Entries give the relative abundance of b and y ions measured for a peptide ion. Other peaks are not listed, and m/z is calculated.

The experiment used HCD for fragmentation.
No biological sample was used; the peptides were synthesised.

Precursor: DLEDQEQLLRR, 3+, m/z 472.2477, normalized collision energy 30
175.119 5 y1+
229.118 7 b2+
343.227 4 y5++
407.748 2 y6++
471.778 25 y7++
529.291 32 y8++
593.812 100 y9++
650.354 2 y10++

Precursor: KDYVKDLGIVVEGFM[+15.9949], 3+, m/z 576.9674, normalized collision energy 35
166.053 100 y1+
244.129 5 b2+
313.122 15 y2+
370.143 4 y3+
375.195 1 b6++
407.193 3 b3+
431.737 1 b7++
460.248 2 b8++
499.186 2 y4+
506.261 9 b4+
516.790 6 b9++
566.324 8 b10++
598.254 1 y5+
615.858 2 b11++
634.356 3 b5+
708.890 2 b13++
749.383 2 b6+
862.467 2 b7+
919.488 4 b8+
1032.572 7 b9+
1131.641 7 b10+

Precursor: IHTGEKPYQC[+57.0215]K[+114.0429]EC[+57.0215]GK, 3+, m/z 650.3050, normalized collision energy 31
147.113 2 y1+
204.134 4 y2+
251.150 48 b2+
352.198 7 b3+
364.165 6 y3+
493.208 3 y4+
538.262 1 b5+
642.279 6 y9++
706.326 6 y10++
735.345 3 y5+
770.848 4 y11++
793.375 2 b12++
799.359 22 y12++
849.882 100 y13++
895.376 7 y6+
918.412 5 y14++
1023.435 3 y7+
1186.498 2 y8+
1283.551 14 y9+

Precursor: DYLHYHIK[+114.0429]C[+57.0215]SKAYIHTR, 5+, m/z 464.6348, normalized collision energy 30
175.119 21 y1+
207.116 35 y3++
263.658 11 y4++
276.167 45 y2+
279.098 24 b2+
345.190 10 y5++
379.194 3 y9+++
380.709 19 y6++
413.226 100 y3+
459.907 7 y10+++
488.272 12 y8++
497.601 24 y11+++
526.310 42 y4+
529.241 6 b4+
543.288 41 y12+++
568.287 38 y9++
597.642 70 y13+++
643.328 50 y14+++
689.373 81 y5+
692.304 7 b5+
745.898 25 y11++
760.410 36 y6+
814.428 19 y12++
975.537 6 y8+

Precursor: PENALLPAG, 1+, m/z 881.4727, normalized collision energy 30
227.103 18 b2+
244.129 16 y3+
341.146 52 b3+
357.213 16 y4+
412.183 74 b4+
525.267 100 b5+
638.351 41 b6+

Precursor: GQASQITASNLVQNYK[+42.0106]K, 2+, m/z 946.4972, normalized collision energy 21
147.113 12 y1+
186.087 8 b2+
257.124 10 b3+
317.218 16 y2+
344.156 8 b4+
472.215 12 b5+
480.282 14 y3+
585.299 37 b6+
594.325 31 y4+
686.347 17 b7+
710.893 2 y12++
722.383 47 y5+
757.384 20 b8+
774.923 7 y13++
818.439 14 y14++
821.452 29 y6+
844.416 10 b9+
853.957 15 y15++
873.444 7 b16++
934.536 11 y7+
958.459 3 b10+
1048.579 24 y8+
1071.543 14 b11+
1135.611 66 y9+
1170.611 24 b12+
1206.648 39 y10+
1298.670 12 b13+
1307.695 100 y11+
1412.713 7 b14+
1420.779 33 y12+
1548.838 9 y13+
1575.776 8 b15+
1635.870 2 y14+
1745.882 8 b16+

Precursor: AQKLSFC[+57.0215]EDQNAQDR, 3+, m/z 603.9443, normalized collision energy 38
175.119 99 y1+
200.103 51 b2+
290.146 31 y2+
328.198 8 b3+
418.204 47 y3+
441.282 28 b4+
489.242 93 y4+
528.314 11 b5+
603.284 100 y5+
604.274 25 b10++
675.382 13 b6+
731.343 59 y6+
805.865 2 y13++
835.413 5 b7+
846.370 54 y7+
975.413 30 y8+
1079.483 2 b9+
1135.443 9 y9+
1282.512 4 y10+
1369.544 8 y11+

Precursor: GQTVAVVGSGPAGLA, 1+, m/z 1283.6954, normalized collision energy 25
428.250 22 y5+
457.241 13 b5+
485.272 35 y6+
556.309 28 b6+
572.304 17 y7+
629.325 100 y8+
655.377 28 b7+
712.399 16 b8+
728.394 76 y9+
799.431 22 b9+
827.462 16 y10+
856.452 23 b10+
898.499 15 y11+
1024.542 16 b12+
1081.564 18 b13+
1194.648 40 b14+

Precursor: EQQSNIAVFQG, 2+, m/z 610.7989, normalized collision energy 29
204.098 100 y2+
351.166 95 y3+
587.242 15 b5+
700.326 52 b6+
771.363 62 b7+
870.432 62 b8+

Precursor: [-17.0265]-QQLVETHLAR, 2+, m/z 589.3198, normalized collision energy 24
175.119 11 y1+
240.098 18 b2+
246.156 20 y2+
299.177 2 y5++
353.182 84 b3+
359.240 17 y3+
363.698 7 y6++
413.233 32 y7++
452.250 40 b4+
469.775 28 y8++
496.299 28 y4+
581.293 13 b5+
597.347 63 y5+
682.341 5 b6+
726.389 100 y6+
819.400 7 b7+
825.458 27 y7+
932.484 10 b8+
938.542 8 y8+
1003.521 7 b9+

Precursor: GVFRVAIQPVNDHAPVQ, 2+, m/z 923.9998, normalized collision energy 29
147.076 23 y1+
246.145 9 y2+
343.198 75 y3+
414.235 24 y4+
436.261 1 b8++
460.267 4 b4+
484.787 1 b9++
551.294 9 y5+
559.335 4 b5+
630.372 5 b6+
648.857 2 b12++
666.321 4 y6+
717.386 65 b13++
743.456 20 b7+
752.905 100 b14++
780.363 5 y7+
801.431 15 b15++
845.955 2 y15++
850.965 44 b16++
871.515 59 b8+
976.485 22 y9+
1067.636 11 b10+
1104.543 2 y10+
1181.679 7 b11+
1217.627 2 y11+
1288.664 2 y12+
1296.706 34 b12+
1433.765 18 b13+
1504.802 56 b14+